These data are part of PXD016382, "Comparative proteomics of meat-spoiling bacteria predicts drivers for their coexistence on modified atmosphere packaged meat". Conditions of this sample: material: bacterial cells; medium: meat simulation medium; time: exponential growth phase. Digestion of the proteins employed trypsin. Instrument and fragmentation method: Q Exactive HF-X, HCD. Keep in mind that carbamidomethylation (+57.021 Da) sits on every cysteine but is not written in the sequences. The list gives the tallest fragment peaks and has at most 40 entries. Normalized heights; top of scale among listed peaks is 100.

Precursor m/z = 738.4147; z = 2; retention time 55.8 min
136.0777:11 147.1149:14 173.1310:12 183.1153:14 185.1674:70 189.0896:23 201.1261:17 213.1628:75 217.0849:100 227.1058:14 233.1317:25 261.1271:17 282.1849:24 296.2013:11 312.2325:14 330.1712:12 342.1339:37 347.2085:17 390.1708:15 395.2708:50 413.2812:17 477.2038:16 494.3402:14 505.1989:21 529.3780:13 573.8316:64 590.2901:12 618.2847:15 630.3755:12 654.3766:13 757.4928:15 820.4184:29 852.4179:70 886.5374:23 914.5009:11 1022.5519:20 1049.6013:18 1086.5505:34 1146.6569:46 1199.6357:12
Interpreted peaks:
imm Y: 136.0777
y1: 147.1149
a2: 189.0896
b2: 217.0849
b3: 330.1712
internal PYE: 390.1708
y5: 529.3780
y10++: 573.8316
b5: 590.2901
internal PYEID: 618.2847
y11++: 630.3755
y7: 757.4928
y8: 886.5374
y9: 1049.6013
y10: 1146.6569
Peptide call: SELPYEIDGIVIK 0.99
Mods: none
Molecular formula: C68H110N14O22
Mass error: +15.5 ppm
Backbone bonds with an ion: 7 of 12
Taxon: Carnobacterium divergens